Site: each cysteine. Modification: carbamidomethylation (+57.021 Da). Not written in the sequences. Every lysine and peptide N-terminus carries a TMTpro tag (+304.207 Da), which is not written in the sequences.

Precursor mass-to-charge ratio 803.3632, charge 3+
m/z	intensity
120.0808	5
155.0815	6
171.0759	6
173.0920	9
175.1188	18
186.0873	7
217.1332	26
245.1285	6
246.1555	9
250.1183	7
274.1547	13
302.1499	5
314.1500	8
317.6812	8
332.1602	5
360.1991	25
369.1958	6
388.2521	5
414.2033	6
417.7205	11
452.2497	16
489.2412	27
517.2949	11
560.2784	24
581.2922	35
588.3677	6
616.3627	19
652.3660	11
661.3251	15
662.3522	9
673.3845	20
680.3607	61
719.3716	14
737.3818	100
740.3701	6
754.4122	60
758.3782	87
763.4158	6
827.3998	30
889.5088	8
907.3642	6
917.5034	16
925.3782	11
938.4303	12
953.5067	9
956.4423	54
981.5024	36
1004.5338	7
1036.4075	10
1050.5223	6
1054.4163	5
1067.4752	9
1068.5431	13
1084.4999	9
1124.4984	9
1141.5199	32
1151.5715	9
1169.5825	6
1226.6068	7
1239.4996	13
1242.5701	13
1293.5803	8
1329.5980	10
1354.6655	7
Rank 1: M[Oxidation]EVGPFSTGQES[Phospho]PTAENAR, probability 99%
PTMs: oxidation on M1 and phosphorylation on S12 | Chemical formula: C91[13C]7H156N25[15N]2O39PS | Theoretical neutral mass: 2407.0688 Da | Intensity explained: 84% | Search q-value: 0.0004 | Taxon: Homo sapiens | Measured neutral mass: 2407.068 Da
Marked peaks: 120.0808 is imm F, 155.0815 is internal-GP, 173.0920 is internal-TA, 175.1188 is y1, 186.0873 is internal-GQ, 217.1332 is internal-PF-CO, 245.1285 is internal-PF, 246.1555 is y2, 302.1499 is internal-GPF, 314.1500 is internal-PFS-H2O, 332.1602 is internal-PFS, 360.1991 is y3, 414.2033 is y8-H3PO4++, 452.2497 is b1, 489.2412 is y4, 517.2949 is b2-CH4SO, 560.2784 is y5, 581.2922 is b2, 616.3627 is b3-CH4SO, 652.3660 is a3, 661.3251 is y6, 662.3522 is b3-H2O, 673.3845 is b4-CH4SO, 680.3607 is b3, 719.3716 is b4-H2O, 737.3818 is b4, 740.3701 is y7-H2O, 758.3782 is y7, 827.3998 is y8-H3PO4, 907.3642 is y8-H2O, 917.5034 is b6-CH4SO, 925.3782 is y8, 953.5067 is a6, 956.4423 is y9-H3PO4, 981.5024 is b6, 1004.5338 is b7-CH4SO, 1036.4075 is y9-H2O, 1050.5223 is b7-H2O, 1054.4163 is y9, 1068.5431 is b7, 1084.4999 is y10-H3PO4, 1141.5199 is y11-H3PO4, 1151.5715 is b8-H2O, 1169.5825 is b8, 1226.6068 is b9, 1239.4996 is y11, 1242.5701 is y12-H3PO4, 1329.5980 is y13-H3PO4, 1354.6655 is b10

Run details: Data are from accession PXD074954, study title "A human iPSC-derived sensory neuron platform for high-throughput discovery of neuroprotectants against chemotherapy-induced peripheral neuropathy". Organism(s): Homo sapiens. Sample conditions: run type: fraction series; extract: Fe-NTA phosphopeptide enrichment; fraction: 21. The enzyme used for digestion was trypsin. Peptides were fragmented with HCD and the spectra were recorded on Orbitrap Ascend.